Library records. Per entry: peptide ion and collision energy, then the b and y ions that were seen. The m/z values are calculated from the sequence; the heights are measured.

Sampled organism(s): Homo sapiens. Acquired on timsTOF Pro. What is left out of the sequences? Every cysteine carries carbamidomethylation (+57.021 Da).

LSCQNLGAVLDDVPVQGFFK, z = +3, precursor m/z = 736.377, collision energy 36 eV
<pre>
411.729|42 y_7++
441.250|12 y_3+
489.213|42 b_4+
498.271|18 y_4+
603.255|48 b_5+
626.330|29 y_5+
682.366|10 y_12++
716.340|27 b_6+
717.885|30 y_13++
725.398|22 y_6+
773.361|34 b_7+
822.451|100 y_7+
844.398|35 b_8+
921.519|26 y_8+
943.467|21 b_9+
1036.546|23 y_9+
1056.551|11 b_10+
1151.573|24 y_10+
1171.578|14 b_11+
1286.604|5 b_12+
</pre>

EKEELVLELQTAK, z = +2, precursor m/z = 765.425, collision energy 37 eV
<pre>
218.150|39 y_2+
319.198|41 y_3+
387.187|38 b_3+
447.256|100 y_4+
516.230|56 b_4+
560.340|33 y_5+
629.314|77 b_5+
689.383|56 y_6+
728.383|32 b_6+
802.467|39 y_7+
841.467|30 b_7+
901.535|90 y_8+
970.509|32 b_8+
1014.619|22 y_9+
1083.593|23 b_9+
1143.662|30 y_10+
1211.652|32 b_10+
1272.705|20 y_11+
1312.699|20 b_11+
</pre>

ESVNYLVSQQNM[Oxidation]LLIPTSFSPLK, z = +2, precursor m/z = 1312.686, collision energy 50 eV
<pre>
357.250|83 y_3+
430.193|25 b_4+
444.282|16 y_4+
591.350|13 y_5+
593.257|29 b_5+
678.382|18 y_6+
706.341|17 b_6+
779.430|17 y_7+
805.409|17 b_7+
876.483|100 y_8+
892.441|9 b_8+
989.567|21 y_9+
1020.500|29 b_9+
1102.651|18 y_10+
1148.558|17 b_10+
1215.735|17 y_11+
1262.601|14 b_11+
1362.770|5 y_12+
</pre>

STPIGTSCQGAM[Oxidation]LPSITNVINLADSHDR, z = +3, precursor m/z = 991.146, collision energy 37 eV
<pre>
286.140|26 b_3+
290.146|75 y_2+
350.654|100 y_6++
399.224|29 b_4+
427.205|35 y_3+
456.245|43 b_5+
514.237|28 y_4+
520.760|42 y_9++
557.293|49 b_6+
570.294|50 y_10++
627.315|58 y_11++
629.264|20 y_5+
644.325|31 b_7+
677.839|53 y_12++
700.301|39 y_6+
804.356|45 b_8+
813.385|35 y_7+
826.424|54 y_15++
882.966|50 y_16++
927.428|58 y_8+
956.483|47 y_17++
992.002|34 y_18++
1020.513|24 y_19++
1040.512|36 y_9+
1084.542|40 y_20++
1139.580|8 y_10+
1164.557|46 y_21++
1207.508|39 b_12+
1208.073|8 y_22++
1253.623|20 y_11+
1258.597|65 y_23++
1287.108|18 y_24++
1320.592|43 b_13+
1392.176|38 y_26++
1399.160|21 b_27++
1651.840|45 y_15+
</pre>

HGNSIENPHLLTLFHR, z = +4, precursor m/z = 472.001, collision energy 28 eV
<pre>
309.131|87 b_3+
312.178|65 y_2+
396.163|57 b_4+
425.196|100 b_8++
450.277|21 y_7++
459.246|85 y_3+
493.726|53 b_9++
509.247|24 b_5+
518.806|71 y_8++
550.268|99 b_10++
572.330|69 y_4+
606.810|36 b_11++
624.354|9 y_10++
638.289|91 b_6+
657.333|47 b_12++
673.378|43 y_5+
752.332|55 b_7+
786.462|22 y_6+
849.385|27 b_8+
899.546|82 y_7+
986.444|21 b_9+
1099.528|28 b_10+
</pre>

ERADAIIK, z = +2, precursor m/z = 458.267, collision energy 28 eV
<pre>
260.197|24 y_2+
286.151|16 b_2+
444.318|16 y_4+
472.215|33 b_4+
543.252|100 b_5+
559.345|10 y_5+
630.382|20 y_6+
656.336|58 b_6+
769.420|21 b_7+
</pre>

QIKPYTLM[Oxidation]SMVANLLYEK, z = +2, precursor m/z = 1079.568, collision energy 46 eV
<pre>
370.245|23 b_3+
439.219|31 y_3+
552.303|31 y_4+
630.361|31 b_5+
731.409|23 b_6+
779.430|29 y_6+
844.493|20 b_7+
850.467|13 y_7+
1078.560|29 b_9+
1080.576|100 y_9+
1167.608|42 y_10+
1314.643|26 y_11+
1427.727|6 y_12+
</pre>

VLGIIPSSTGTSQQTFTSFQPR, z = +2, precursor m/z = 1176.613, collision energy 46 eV
<pre>
213.160|41 b_2+
270.181|36 b_3+
272.172|16 y_2+
383.265|51 b_4+
400.230|42 y_3+
496.349|100 b_5+
547.299|25 y_4+
593.402|7 b_6+
634.331|48 y_5+
735.378|14 y_6+
767.466|27 b_8+
868.514|14 b_9+
882.447|12 y_7+
983.495|14 y_8+
1026.583|17 b_11+
1111.553|6 y_9+
1113.615|32 b_12+
1241.674|6 b_13+
1326.644|8 y_11+
1369.732|14 b_14+
1484.713|17 y_13+
1585.760|20 y_14+
</pre>

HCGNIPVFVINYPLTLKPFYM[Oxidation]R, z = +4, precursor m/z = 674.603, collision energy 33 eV
<pre>
298.097|20 b_2+
322.154|14 y_2+
340.153|14 b_6++
463.221|17 b_8++
469.161|97 b_4+
536.286|10 y_8++
582.245|100 b_5+
632.286|12 y_4+
641.355|33 y_10++
679.298|9 b_6+
707.850|20 b_12++
722.886|23 y_11++
729.339|43 y_5+
778.366|40 b_7+
779.908|18 y_12++
836.450|23 y_13++
857.434|20 y_6+
885.984|33 y_14++
925.435|11 b_8+
959.518|43 y_15++
970.518|9 y_7+
1009.053|25 y_16++
1024.503|8 b_9+
1071.566|14 y_8+
1184.650|15 y_9+
1281.702|3 y_10+
</pre>

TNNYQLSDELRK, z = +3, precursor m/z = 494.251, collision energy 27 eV
<pre>
216.098|44 b_2+
303.214|35 y_2+
330.141|100 b_3+
330.687|54 y_5++
416.298|63 y_3+
430.745|54 y_7++
545.341|58 y_4+
576.306|74 y_9++
621.263|36 b_5+
633.328|48 y_10++
660.367|46 y_5+
734.347|32 b_6+
747.400|83 y_6+
860.484|45 y_7+
988.542|19 y_8+
</pre>

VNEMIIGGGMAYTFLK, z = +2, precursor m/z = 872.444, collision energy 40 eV
<pre>
214.119|41 b_2+
343.161|82 b_3+
407.265|39 y_3+
474.202|72 b_4+
508.313|57 y_4+
587.286|100 b_5+
700.370|22 b_6+
814.413|25 b_8+
871.434|54 b_9+
873.454|74 y_7+
930.475|35 y_8+
987.497|37 y_9+
1044.518|61 y_10+
1157.602|48 y_11+
1270.686|26 y_12+
</pre>